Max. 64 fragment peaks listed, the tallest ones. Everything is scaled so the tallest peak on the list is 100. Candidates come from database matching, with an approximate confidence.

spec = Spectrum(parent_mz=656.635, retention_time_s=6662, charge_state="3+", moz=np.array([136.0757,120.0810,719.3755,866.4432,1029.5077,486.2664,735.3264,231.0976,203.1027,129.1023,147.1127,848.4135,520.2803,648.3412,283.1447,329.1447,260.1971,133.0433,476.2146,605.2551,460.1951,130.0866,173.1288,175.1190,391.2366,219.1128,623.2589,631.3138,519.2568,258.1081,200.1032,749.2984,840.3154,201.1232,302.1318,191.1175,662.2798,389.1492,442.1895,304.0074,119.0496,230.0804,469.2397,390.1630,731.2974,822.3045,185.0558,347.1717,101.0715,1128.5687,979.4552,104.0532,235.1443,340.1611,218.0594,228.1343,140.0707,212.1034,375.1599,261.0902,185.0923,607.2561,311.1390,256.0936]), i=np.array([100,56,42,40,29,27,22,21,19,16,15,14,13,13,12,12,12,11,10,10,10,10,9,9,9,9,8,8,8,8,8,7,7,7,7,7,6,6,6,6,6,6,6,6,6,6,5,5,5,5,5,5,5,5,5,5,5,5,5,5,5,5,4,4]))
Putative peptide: TEATGYGC[+57.0215]VYFAQEMLK
Est. probability: 99%
Modified residues: carbamidomethylation on C8; Monoisotopic mass: 1966.8805 Da; Cleavages seen: 11 of 16; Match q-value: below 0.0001; Source protein: Glutamate dehydrogenase (gdhA, A0AAI8MPV1); Protein positions: 205-221; Organism: Helicobacter cinaedi
Peak annotations: {"136.08": "Imm-Y", "120.08": "Imm-F", "719.38": "y6", "866.44": "y7", "1029.51": "y8", "231.10": "b2", "203.10": "a2", "129.10": "y1-H2O", "147.11": "y1", "520.28": "y4", "648.34": "y5", "283.14": "int(YF-CO)", "329.14": "int(AQE)", "260.20": "y2", "133.04": "Imm-C(cam)", "476.21": "int(FAQE)", "605.26": "b6-H2O", "130.09": "y1-NH3", "391.24": "y3", "219.11": "int(FA)", "631.31": "y5-NH3", "258.11": "int(QE)", "200.10": "int(AQ)", "840.32": "b8", "302.13": "b3", "191.12": "int(FA-CO)", "662.28": "b7-H2O", "389.15": "int(QEM)", "442.19": "b5-H2O", "822.30": "b8-H2O", "347.17": "int(FAQ)", "101.07": "Imm-Q", "1128.57": "y9", "104.05": "Imm-M", "218.06": "int(GC[+57.0215])", "261.09": "int(EM)", "311.14": "int(YF)"}

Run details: In terms of species, the sample is from Helicobacter cinaedi CCUG 18818 = ATCC BAA-847. The sample: strain: ATCC BAA-847. The peptides come from proteins digested with trypsin. The mass spectrometer was Q Exactive HF.